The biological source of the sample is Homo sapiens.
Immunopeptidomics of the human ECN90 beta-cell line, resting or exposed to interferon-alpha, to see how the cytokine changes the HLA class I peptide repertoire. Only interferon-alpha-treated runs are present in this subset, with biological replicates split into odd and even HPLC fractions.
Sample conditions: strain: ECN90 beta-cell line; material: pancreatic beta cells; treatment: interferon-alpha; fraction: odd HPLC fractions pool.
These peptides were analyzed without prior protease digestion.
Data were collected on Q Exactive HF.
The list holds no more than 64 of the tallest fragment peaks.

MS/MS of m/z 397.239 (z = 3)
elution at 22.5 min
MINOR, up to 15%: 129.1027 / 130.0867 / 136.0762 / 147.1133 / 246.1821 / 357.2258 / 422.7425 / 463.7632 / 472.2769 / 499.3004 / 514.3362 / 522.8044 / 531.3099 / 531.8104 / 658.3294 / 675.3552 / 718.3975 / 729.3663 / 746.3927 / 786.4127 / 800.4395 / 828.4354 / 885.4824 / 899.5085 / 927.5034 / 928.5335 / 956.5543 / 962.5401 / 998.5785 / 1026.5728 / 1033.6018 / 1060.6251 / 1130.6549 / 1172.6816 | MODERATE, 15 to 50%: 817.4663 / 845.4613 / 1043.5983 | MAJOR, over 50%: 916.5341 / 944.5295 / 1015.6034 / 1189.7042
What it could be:
1. RTSSSRAVVVK, 99%
PTMs: none
Formula: C49H92N18O16
Theoretical neutral mass: 1188.6939 Da
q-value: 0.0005
Protein match: Keratin, type II cytoskeletal 8 (KRT8, P05787)
Species: Homo sapiens
Residues the ladder does not order: T2-R6
Peak annotations:
  129.1027 y1-H2O
  130.0867 y1-NH3
  147.1133 y1
  246.1821 y2
  463.7632 b9-H2O++
  658.3294 b6-NH3
  675.3552 b6
  718.3975 a7
  729.3663 b7-NH3
  746.3927 b7
  817.4663 a8
  828.4354 b8-NH3
  845.4613 b8
  916.5341 a9
  927.5034 b9-NH3
  944.5295 b9
  1015.6034 a10
  1026.5728 b10-NH3
  1033.6018 y10
  1043.5983 b10
  1189.7042 precursor